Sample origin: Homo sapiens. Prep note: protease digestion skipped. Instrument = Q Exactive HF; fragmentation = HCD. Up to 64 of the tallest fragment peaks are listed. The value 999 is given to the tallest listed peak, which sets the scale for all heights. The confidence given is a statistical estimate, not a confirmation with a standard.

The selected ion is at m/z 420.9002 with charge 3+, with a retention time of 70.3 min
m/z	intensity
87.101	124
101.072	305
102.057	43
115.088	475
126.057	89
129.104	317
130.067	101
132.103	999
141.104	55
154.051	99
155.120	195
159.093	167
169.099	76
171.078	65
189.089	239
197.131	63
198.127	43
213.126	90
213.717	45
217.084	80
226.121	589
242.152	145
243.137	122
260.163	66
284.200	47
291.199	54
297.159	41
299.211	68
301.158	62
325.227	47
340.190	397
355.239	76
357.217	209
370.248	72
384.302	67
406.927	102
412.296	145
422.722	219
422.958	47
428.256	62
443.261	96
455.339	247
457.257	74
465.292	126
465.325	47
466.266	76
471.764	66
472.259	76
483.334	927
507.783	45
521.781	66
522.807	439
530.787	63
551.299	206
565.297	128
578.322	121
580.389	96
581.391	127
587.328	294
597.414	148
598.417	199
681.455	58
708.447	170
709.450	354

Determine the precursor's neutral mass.
Neutral mass = 3 × (m/z − 1.00728) = 1259.679 Da.

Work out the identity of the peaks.
132.10: y(1)
465.29: y(7)++
522.81: y(8)++
587.33: y(9)++
217.08: b(2)
422.72: b(7)++
472.26: b(8)++
565.30: b(9)++
578.32: y(9)-H2O++
189.09: a(2)
102.06: Imm-E
159.09: Imm-W

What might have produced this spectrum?
SEDRTVRVWL
Posterior probability: 0.99
Competing matches: n/a

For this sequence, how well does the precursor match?
The calculated value is m/z 420.8947, and the resulting error is +13.1 ppm.